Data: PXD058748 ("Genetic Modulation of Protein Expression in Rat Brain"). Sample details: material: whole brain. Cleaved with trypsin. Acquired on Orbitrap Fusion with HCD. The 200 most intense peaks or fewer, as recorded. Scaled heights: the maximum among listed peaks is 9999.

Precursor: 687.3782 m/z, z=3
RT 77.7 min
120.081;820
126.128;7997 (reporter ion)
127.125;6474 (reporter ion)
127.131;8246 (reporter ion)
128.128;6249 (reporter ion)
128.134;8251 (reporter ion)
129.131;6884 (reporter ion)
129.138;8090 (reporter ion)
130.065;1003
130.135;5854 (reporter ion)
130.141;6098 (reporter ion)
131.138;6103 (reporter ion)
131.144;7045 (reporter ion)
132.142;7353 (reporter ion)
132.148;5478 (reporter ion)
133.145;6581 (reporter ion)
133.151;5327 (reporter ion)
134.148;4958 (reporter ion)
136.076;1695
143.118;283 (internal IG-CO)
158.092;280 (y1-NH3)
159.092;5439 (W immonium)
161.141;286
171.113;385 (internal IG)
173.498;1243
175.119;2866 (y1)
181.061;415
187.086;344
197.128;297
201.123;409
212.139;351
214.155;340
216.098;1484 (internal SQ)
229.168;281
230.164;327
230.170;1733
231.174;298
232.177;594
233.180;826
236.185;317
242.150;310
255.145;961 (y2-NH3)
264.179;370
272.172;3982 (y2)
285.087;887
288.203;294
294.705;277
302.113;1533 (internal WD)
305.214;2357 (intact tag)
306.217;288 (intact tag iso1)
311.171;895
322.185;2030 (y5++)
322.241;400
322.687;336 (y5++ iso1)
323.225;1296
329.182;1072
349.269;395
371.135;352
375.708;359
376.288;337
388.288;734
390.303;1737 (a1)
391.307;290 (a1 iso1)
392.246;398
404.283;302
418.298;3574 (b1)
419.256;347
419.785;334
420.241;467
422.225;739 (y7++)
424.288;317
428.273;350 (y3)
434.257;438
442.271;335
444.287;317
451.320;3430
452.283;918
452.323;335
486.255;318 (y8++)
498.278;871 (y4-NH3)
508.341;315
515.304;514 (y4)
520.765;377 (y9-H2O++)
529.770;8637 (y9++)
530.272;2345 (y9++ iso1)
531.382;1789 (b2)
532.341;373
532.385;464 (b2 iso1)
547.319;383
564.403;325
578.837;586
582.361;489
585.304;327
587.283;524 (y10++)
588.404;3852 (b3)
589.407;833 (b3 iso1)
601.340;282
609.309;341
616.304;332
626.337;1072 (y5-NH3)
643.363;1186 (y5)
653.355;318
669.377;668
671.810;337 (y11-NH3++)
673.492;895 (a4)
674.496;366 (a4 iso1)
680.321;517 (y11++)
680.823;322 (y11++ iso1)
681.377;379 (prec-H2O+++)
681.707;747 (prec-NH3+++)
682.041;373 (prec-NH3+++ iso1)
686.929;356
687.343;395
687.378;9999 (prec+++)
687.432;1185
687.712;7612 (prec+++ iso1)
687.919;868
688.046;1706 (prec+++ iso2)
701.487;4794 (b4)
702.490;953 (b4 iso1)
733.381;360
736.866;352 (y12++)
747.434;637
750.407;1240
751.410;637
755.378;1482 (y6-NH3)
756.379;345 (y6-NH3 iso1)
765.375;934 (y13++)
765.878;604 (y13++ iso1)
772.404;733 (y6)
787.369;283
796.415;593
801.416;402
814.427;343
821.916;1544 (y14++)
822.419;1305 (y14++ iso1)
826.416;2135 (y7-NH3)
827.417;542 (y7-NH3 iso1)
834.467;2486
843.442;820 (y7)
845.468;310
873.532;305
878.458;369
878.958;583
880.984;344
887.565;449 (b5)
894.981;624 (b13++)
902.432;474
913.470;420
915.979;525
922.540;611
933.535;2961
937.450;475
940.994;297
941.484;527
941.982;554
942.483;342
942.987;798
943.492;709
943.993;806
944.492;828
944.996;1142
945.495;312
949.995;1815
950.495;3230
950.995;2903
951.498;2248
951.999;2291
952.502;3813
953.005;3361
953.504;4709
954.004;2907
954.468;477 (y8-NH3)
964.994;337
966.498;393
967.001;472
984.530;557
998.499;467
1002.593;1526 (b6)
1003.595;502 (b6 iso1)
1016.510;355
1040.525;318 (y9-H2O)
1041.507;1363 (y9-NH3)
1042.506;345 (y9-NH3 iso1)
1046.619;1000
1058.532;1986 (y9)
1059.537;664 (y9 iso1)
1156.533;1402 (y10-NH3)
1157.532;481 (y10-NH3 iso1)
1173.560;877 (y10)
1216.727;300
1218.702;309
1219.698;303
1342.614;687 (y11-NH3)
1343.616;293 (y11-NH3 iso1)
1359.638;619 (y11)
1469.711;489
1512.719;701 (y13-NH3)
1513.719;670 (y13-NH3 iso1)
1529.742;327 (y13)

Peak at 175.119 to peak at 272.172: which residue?
The gap is 97.053, which matches proline (P), residue mass 97.053.

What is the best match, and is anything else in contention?
* [+304.2071]-LIGLWDSQAEQSRPR (confidence 0.99)

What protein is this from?
Polyamine oxidase (Paox, A0A8I6AEP5), residues 549 to 563 (other genes whose proteins hold it: 1).